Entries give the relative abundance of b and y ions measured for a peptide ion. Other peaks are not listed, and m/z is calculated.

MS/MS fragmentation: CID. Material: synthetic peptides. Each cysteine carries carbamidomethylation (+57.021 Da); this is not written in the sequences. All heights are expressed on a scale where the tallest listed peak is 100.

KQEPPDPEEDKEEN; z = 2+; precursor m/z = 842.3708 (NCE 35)
1427.581 <4.0> y12
1422.638 <2.0> b12
1298.538 <39.0> y11
1293.596 <5.0> b11
1201.485 <2.0> y10
1165.501 <9.0> b10
1104.433 <2.0> y9
1050.474 <7.0> b9
989.406 <100.0> y8
921.431 <5.0> b8
792.389 <2.0> b7
778.323 <5.0> y13++
776.344 <28.0> b13++
763.310 <5.0> y6
711.823 <11.0> b12++
695.336 <96.0> b6
649.773 <8.0> y11++
647.302 <1.0> b11++
634.268 <5.0> y5
519.241 <6.0> y4
386.203 <13.0> b3

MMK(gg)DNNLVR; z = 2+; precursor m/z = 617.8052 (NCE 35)
1103.563 <5.0> y8
1060.491 <17.0> b8
972.522 <45.0> y7
961.423 <9.0> b7
848.339 <4.0> b6
734.296 <3.0> b5
730.384 <79.0> y6
552.285 <55.0> y8++
530.749 <5.0> b8++
505.226 <54.0> b3
501.314 <13.0> y4
486.765 <100.0> y7++
481.215 <2.0> b7++
424.673 <2.0> b6++
387.271 <14.0> y3
310.630 <3.0> b4++
308.182 <1.0> y5++
274.187 <15.0> y2
263.088 <7.0> b2
175.119 <3.0> y1

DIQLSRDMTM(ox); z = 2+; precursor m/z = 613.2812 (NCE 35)
1060.509 <64.0> b9
997.444 <20.0> y8
959.461 <60.0> b8
869.386 <76.0> y7
828.421 <20.0> b7
756.302 <100.0> y6
713.394 <28.0> b6
669.269 <32.0> y5
557.293 <36.0> b5
555.768 <8.0> y9++
530.758 <36.0> b9++
513.168 <20.0> y4
499.226 <96.0> y8++
480.234 <4.0> b8++
470.261 <48.0> b4
398.141 <12.0> y3
357.177 <60.0> b3
335.138 <8.0> y5++
267.101 <32.0> y2
229.118 <24.0> b2

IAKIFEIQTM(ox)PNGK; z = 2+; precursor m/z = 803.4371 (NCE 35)
1459.761 <4.3> b13
1402.740 <4.3> b12
1293.651 <36.2> y11
1191.644 <53.2> b10
1180.567 <100.0> y10
1044.609 <17.0> b9
1033.498 <40.4> y9
943.561 <25.5> b8
904.456 <53.2> y8
815.503 <25.5> b7
791.372 <38.3> y7
746.895 <23.4> y13++
730.384 <12.8> b13++
711.376 <57.5> y12++
702.419 <38.3> b6
701.874 <6.4> b12++
663.313 <44.7> y6
647.329 <6.4> y11++
644.852 <4.3> b11++
590.787 <4.3> y10++
573.376 <25.5> b5
562.265 <17.0> y5
522.808 <2.1> b9++
426.307 <44.7> b4
415.230 <51.1> y4
408.255 <12.8> b7++
313.223 <10.6> b3

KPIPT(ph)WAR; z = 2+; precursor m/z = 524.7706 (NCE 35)
920.439 <34.0> y7
874.422 <19.0> b7
823.386 <53.0> y6
803.385 <10.0> b6
710.302 <100.0> y5
617.306 <26.0> b5
613.249 <44.0> y4
460.723 <61.0> y7++
436.292 <11.0> b4
432.235 <89.0> y3
412.197 <36.0> y6++
402.196 <8.0> b6++
355.655 <20.0> y5++
339.239 <89.0> b3
309.157 <8.0> b5++
307.128 <17.0> y4++
246.156 <21.0> y2
226.155 <29.0> b2
175.119 <38.0> y1

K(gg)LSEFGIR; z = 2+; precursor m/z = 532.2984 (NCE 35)
889.478 <5.0> b7
821.452 <9.0> y7
776.394 <1.0> b6
719.372 <5.0> b5
708.367 <100.0> y6
621.336 <12.0> y5
572.304 <5.0> b4
492.293 <19.0> y4
445.243 <1.0> b7++
443.261 <7.0> b3
356.229 <24.0> b2
345.224 <9.0> y3
311.171 <3.0> y5++
288.203 <2.0> y2
175.119 <4.0> y1

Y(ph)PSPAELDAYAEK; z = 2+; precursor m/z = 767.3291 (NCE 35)
1387.545 <7.0> b12
1258.503 <5.0> b11
1193.568 <21.0> y11
1187.466 <8.0> b10
1106.536 <100.0> y10
1024.402 <5.0> b9
1009.484 <13.0> y9
953.365 <16.0> b8
938.447 <31.0> y8
838.338 <6.0> b7
809.404 <27.0> y7
725.254 <13.0> b6
696.320 <21.0> y6
645.814 <12.0> y12++
597.288 <62.0> y11++
596.212 <5.0> b5
581.293 <22.0> y5
553.772 <19.0> y10++
525.174 <2.0> b4
510.256 <8.0> y4
505.245 <3.0> y9++
428.122 <32.0> b3
348.664 <1.0> y6++
347.193 <8.0> y3
341.090 <28.0> b2
276.155 <2.0> y2

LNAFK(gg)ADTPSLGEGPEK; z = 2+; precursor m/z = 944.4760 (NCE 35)
1741.839 <2.0> b16
1660.818 <1.0> y15
1589.781 <3.0> y14
1515.744 <3.0> b14
1458.722 <12.0> b13
1442.712 <21.0> y13
1329.680 <3.0> b12
1272.658 <13.0> b11
1200.574 <100.0> y12
1159.574 <3.0> b10
1129.537 <61.0> y11
1072.542 <2.0> b9
1014.510 <60.0> y10
975.489 <29.0> b8
913.463 <99.0> y9
887.934 <20.0> y16++
874.442 <29.0> b7
871.423 <4.0> b16++
830.912 <31.0> y15++
816.410 <5.0> y8
795.394 <20.0> y14++
759.415 <19.0> b6
729.378 <8.0> y7
721.860 <17.0> y13++
688.378 <31.0> b5
616.294 <26.0> y6
559.272 <4.0> y5
446.240 <5.0> b4
430.230 <20.0> y4
373.208 <3.0> y3
299.171 <5.0> b3

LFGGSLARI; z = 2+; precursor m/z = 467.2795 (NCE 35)
820.468 <5.0> y8
802.457 <5.0> b8
673.399 <100.0> y7
646.356 <4.0> b7
616.378 <6.0> y6
575.319 <3.0> b6
559.356 <5.0> y5
472.324 <5.0> y4
410.737 <8.0> y8++
401.732 <12.0> b8++
375.203 <3.0> b4
359.240 <9.0> y3
318.181 <4.0> b3
288.203 <4.0> y2
261.160 <30.0> b2